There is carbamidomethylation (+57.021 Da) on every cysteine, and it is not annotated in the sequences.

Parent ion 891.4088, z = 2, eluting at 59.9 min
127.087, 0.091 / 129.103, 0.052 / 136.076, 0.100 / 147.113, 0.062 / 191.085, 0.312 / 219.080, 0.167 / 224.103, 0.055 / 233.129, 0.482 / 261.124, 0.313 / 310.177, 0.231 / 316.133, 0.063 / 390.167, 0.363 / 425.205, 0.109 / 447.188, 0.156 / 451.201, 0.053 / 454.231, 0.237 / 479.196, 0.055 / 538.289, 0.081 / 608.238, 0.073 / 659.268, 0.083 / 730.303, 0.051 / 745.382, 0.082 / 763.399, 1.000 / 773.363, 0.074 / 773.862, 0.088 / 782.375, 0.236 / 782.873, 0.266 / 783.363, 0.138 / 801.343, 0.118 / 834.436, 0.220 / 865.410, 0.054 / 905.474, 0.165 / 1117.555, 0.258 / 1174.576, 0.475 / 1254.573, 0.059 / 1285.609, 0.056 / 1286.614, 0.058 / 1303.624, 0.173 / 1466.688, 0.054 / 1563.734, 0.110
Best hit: M(ox)APYQ(deam)GPDAAPGALDYK
Posterior probability: 99%
Modified residues: oxidation on M1 and deamidation on Q5
Chemical formula: C79H116N18O27S
Calculated mass: 1780.7978 Da
From protein: Alpha-actinin-4 (Actn4, P57780)
Protein positions: 884-900
Precursor neutral mass: 1780.803 Da
Fragment matches: 763.40: y(7), 233.13: internal PY-CO, 1174.58: y(12), 390.17: internal PYQ(deam), 261.12: internal PY, 191.09: a(2), 782.87: y(15)^2+ isotope, 1117.56: y(11), 454.23: internal PGALD, 782.38: y(15)^2+, 310.18: y(2), 834.44: y(8), 1303.62: y(13), 219.08: b(2), 905.47: y(9), 447.19: internal PYQ(deam)G, 1563.73: y(15), 425.21: y(3), 136.08: imm Y, 773.86: y(15)-NH3^2+, 659.27: internal PYQ(deam)GPD, 745.38: y(7)-H2O, 538.29: y(4), 773.36: y(15)-H2O^2+, 608.24: b(5), 316.13: b(3), 147.11: y(1), 1286.61: y(13)-H2O isotope, 1285.61: y(13)-H2O, 479.20: b(4), 1466.69: y(14), 451.20: a(4), 129.10: y(1)-H2O

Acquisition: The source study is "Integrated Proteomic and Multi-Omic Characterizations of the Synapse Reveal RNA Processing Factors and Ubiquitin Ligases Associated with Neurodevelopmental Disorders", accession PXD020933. Organisms in this study: Homo sapiens and Mus musculus. Sample conditions: material: cortex; genotype: wild type; treatment: immunoprecipitation with anti-CUL3; time: adult; extract: immunoprecipitate. Digestion was done with trypsin. Fragmentation: HCD; instrument: Q Exactive.